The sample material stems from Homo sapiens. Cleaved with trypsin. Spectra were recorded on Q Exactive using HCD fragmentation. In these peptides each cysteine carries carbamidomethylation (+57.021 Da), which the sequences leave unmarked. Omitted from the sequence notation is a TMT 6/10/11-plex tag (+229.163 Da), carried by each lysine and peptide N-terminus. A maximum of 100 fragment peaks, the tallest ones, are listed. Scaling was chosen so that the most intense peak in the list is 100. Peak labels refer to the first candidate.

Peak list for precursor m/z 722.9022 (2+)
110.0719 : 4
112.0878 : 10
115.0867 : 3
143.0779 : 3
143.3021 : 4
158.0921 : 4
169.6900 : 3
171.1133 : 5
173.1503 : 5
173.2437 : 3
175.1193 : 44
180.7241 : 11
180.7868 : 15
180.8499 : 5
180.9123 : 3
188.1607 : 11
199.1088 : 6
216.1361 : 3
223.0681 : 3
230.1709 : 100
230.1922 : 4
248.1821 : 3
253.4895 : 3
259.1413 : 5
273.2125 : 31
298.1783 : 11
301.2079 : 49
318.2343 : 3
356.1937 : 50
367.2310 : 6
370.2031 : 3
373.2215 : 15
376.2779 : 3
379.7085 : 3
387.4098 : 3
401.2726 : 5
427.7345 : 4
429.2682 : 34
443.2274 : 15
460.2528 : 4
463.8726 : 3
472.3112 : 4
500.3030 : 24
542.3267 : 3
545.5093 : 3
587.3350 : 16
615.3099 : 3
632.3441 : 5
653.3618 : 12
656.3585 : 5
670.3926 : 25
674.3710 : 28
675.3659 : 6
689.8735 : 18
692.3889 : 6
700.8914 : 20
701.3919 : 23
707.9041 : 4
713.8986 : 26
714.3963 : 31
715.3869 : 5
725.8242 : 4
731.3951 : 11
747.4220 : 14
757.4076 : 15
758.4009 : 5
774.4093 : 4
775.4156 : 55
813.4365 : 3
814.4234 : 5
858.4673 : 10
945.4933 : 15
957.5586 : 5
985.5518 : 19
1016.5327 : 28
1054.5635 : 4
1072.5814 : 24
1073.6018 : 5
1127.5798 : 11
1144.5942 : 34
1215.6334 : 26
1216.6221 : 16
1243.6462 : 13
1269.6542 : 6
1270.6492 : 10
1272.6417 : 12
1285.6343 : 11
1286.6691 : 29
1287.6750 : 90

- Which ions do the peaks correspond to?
  175.1193 (y1 +R) | 373.2215 (y3 +PT) | 460.2528 (y4 +S) | 670.3926 (y6 +PL) | 858.4673 (y8 +ST) | 945.4933 (y9 +S) | 1016.5327 (y10 +A) | 1144.5942 (y11 +Q) | 301.2079 (b1 +A) | 429.2682 (b2 +Q) | 500.3030 (b3 +A) | 587.3350 (b4 +S) | 674.3710 (b5 +S) | 775.4156 (b6 +T) | 985.5518 (b8 +PL) | 1072.5814 (b9 +S) | 158.0921 (y1-NH3) | 259.1413 (y2-NH3) | 356.1937 (y3-NH3) | 443.2274 (y4-NH3) | 653.3618 (y6-NH3) | 1127.5798 (y11-NH3) | 656.3585 (b5-H2O) | 757.4076 (b6-H2O) | 1054.5635 (b9-H2O) | 273.2125 (a1) | 401.2726 (a2) | 472.3112 (a3) | 747.4220 (a6) | 957.5586 (a8) | 713.8986 (p-H2O^2) | 714.3963 (p-NH3^2) | 171.1133 (TP-CO internal) | 199.1088 (TP internal) | 298.1783 (PLS internal) | 112.0878 (imm(R-NH3)) | 230.1709 (intact tag)

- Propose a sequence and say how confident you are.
  AQASSTPLSPTR
Match confidence: firm, 99%

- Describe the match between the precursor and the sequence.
  The calculated value is m/z 722.9015, and the resulting error is +1.0 ppm.

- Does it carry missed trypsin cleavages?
  No missed cleavages.